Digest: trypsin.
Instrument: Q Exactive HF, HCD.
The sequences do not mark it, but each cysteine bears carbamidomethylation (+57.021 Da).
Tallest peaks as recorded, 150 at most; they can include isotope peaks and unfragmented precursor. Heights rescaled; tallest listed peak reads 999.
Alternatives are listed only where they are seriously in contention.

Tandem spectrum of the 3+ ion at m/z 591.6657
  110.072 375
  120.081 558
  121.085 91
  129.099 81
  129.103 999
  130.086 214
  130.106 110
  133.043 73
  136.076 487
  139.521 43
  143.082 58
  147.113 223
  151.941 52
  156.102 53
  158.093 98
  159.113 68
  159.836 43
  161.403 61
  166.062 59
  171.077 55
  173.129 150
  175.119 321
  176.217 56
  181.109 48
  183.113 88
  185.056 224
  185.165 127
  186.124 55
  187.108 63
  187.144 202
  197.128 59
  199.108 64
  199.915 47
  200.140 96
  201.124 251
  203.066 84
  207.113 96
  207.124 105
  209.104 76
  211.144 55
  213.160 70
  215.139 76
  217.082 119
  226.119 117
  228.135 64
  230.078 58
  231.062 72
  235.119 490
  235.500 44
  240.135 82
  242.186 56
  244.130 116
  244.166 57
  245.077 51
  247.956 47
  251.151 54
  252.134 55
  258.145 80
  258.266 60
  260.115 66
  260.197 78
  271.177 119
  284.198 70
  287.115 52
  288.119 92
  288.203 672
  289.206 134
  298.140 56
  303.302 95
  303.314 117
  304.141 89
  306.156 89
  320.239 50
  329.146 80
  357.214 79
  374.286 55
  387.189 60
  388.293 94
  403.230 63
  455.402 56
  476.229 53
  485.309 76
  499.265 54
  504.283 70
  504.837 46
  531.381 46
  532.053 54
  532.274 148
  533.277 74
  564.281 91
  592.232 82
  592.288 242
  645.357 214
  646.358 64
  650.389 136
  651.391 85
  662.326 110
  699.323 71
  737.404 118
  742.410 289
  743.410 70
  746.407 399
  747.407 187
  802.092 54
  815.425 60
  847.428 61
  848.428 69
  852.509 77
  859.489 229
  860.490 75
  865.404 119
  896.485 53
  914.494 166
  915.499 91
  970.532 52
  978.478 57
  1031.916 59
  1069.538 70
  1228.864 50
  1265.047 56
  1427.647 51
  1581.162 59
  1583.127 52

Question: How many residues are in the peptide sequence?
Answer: 16 residues in total.

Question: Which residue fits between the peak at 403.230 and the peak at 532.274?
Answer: A gap of 129.044 fits glutamate (E), residue mass 129.043.

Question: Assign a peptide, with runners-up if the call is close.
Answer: KLDKTGDGVITIEDLR (99%)

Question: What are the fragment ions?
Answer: 158.093 [y(1)-NH3], 175.119 [y(1)], 230.078 [GDG internal], 242.186 [b(2)], 271.177 [y(2)-NH3], 288.203 [y(2)], 289.206 [y(2) isotope], 329.146 [GDGV internal], 357.214 [b(3)], 403.230 [y(3)], 485.309 [b(4)], 532.274 [y(4)], 533.277 [y(4) isotope], 645.357 [y(5)], 646.358 [y(5) isotope], 746.407 [y(6)], 747.407 [y(6) isotope], 815.425 [b(8)], 859.489 [y(7)], 860.490 [y(7) isotope], 896.485 [b(9)-H2O], 914.494 [b(9)], 915.499 [b(9) isotope]

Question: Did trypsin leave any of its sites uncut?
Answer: 2 in total, after K1 and K4.

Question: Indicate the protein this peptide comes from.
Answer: Calcyphosin-like protein (Capsl, Q6P8Y1), residues 122 to 137.

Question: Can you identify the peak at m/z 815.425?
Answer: m/z: 815.425 | Ion: b(8) | Description: the first 8 residues (KLDKTGDG), charge 1+

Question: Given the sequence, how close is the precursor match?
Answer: Referenced to the computed m/z of 591.6633, the error is +4.1 ppm.